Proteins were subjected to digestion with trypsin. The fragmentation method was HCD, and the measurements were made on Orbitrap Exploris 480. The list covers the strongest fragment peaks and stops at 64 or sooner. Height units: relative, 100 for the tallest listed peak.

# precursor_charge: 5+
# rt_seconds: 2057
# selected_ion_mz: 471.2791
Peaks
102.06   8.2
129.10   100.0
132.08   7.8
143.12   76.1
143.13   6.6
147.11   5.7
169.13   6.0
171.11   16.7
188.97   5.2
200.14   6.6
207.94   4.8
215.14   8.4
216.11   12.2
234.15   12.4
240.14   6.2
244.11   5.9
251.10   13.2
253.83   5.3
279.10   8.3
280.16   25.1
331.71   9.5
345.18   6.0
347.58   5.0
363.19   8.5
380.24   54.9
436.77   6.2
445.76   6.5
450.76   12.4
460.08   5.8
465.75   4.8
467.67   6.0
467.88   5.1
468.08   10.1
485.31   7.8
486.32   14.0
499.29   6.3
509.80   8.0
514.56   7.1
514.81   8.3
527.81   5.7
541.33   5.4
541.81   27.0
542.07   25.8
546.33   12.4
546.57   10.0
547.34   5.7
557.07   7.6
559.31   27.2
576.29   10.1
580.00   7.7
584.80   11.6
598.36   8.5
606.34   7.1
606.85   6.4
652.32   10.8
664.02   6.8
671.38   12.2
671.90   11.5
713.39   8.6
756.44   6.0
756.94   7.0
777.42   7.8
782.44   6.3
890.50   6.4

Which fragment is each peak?
147.11 y(1), 234.15 y(2), 363.19 y(3), 559.31 y(5), 280.16 y(5)++, 450.76 y(9)++, 514.81 y(10)++, 756.44 y(15)++, 547.34 y(16)+++, 171.11 b(2), 499.29 b(5), 598.36 b(6), 713.39 b(7), 606.34 b(12)++, 129.10 y(1)-H2O, 345.18 y(3)-H2O, 143.12 a(2), 467.67 prec-H2O^5, 467.88 prec-NH3^5, 102.06 E immonium, 468.08 prec-NH3^5 M+1

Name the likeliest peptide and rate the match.
GIEKAVDKAVEAIKAAAKPVESK (prob. 99%)

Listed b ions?
b2, b5, b6, b7 and b12.

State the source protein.
Chaperonin GroEL (groEL, A0A1M6E6S5, Desulfofundulus thermosubterraneus), residues 119 to 141.

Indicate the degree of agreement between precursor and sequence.
The calculated m/z equals 471.2758; accordingly, the error equals +7.1 ppm.

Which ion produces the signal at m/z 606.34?
m/z 606.34 is labelled b(12)++, which refers to the first 12 residues (GIEKAVDKAVEA), charge 2+.